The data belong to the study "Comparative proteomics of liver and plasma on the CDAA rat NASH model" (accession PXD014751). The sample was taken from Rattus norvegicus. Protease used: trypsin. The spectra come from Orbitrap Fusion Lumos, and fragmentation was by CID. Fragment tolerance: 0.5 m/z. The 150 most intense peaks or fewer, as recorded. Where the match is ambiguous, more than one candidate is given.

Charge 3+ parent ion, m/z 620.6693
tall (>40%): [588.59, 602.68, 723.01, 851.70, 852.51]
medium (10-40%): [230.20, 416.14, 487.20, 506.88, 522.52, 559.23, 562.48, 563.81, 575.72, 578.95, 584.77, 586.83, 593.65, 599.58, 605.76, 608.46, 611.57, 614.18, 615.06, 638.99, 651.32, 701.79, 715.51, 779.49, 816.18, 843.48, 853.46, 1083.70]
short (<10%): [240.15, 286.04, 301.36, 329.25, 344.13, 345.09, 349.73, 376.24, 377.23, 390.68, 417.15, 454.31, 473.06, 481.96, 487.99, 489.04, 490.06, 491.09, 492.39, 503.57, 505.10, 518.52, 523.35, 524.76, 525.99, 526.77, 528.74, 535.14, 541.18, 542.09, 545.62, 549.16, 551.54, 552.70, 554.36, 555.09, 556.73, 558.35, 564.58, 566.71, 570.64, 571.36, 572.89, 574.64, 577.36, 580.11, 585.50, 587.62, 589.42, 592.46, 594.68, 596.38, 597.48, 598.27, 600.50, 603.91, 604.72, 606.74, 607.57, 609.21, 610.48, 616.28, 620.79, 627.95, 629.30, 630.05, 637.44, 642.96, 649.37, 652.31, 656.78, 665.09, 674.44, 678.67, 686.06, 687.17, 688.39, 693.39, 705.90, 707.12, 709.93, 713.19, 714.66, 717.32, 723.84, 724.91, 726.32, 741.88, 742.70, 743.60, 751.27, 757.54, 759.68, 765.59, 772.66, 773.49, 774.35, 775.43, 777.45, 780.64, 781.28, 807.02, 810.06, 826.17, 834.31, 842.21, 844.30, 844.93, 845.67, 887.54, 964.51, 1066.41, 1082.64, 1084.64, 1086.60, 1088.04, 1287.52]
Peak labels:
m/z 559.23: y4+
m/z 816.18: y6+
m/z 723.01: y10++
m/z 416.14: b2+
m/z 487.20: b3+
m/z 586.83: b7++
m/z 651.32: b8++
m/z 715.51: b9++
m/z 779.49: b10++
m/z 843.48: b11++
m/z 417.15: b2+ iso1
Peptide call: [TMT6plex]-ADAEK[TMT6plex]AQEQQQR
P(correct): 0.99
Elemental formula: C71[13C]8H132N22[15N]2O27; Error: -2.3 ppm; Explained intensity: 17%; Bonds covered: 8 of 11; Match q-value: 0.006; Order not shown by the fragments: A1-D2, E4-A6